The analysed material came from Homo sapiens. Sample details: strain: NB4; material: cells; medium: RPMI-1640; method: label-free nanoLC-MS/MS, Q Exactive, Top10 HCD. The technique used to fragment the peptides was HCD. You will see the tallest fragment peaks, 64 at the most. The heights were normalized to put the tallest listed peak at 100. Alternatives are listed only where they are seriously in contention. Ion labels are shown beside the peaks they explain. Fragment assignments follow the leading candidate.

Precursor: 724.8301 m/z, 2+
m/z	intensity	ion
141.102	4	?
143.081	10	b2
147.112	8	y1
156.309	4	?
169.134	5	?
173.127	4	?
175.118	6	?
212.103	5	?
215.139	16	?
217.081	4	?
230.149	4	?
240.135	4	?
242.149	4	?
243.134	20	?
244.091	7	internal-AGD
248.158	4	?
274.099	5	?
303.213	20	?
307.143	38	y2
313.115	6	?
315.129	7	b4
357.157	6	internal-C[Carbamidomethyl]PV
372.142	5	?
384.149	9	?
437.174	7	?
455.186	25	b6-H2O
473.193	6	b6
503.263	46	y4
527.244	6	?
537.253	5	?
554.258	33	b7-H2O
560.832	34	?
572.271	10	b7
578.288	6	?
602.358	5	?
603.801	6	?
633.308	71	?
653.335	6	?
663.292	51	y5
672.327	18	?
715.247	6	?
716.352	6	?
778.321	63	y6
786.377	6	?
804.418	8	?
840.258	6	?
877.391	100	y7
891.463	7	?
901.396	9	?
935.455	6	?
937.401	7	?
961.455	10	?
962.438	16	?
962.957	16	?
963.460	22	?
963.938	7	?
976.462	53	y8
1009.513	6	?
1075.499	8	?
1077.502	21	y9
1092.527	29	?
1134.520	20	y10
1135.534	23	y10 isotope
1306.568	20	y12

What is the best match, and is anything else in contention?
AAGDGTVVDC[Carbamidomethyl]PVC[Carbamidomethyl]K (high)

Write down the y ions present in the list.
y1, y2, y4, y5, y6, y7, y8, y9, y10 and y12.